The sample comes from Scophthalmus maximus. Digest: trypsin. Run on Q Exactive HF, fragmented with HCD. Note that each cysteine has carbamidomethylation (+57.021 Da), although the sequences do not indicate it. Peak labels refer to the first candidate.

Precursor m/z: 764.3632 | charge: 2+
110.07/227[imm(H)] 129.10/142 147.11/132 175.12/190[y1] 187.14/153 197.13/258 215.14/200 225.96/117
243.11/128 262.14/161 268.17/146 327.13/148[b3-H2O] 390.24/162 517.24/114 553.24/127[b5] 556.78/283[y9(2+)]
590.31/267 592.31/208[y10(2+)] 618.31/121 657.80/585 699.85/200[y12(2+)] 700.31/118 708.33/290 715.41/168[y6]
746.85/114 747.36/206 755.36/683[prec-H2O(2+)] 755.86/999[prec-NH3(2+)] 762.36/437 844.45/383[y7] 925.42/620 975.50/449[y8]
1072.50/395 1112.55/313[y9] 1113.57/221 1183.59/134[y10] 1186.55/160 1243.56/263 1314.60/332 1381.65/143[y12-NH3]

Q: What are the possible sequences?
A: ESQAHMEELAQVR
Conf.: high, 99%

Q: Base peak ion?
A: The ion at m/z 755.86 is prec-NH3(2+), corresponding to the whole peptide after loss of ammonia.

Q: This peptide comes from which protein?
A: Putative ribosome-binding protein 1-like (SMAX5B_016845, A0A2U9CDR0), residues 987 to 999 (not unique: other genes encoding it, 2).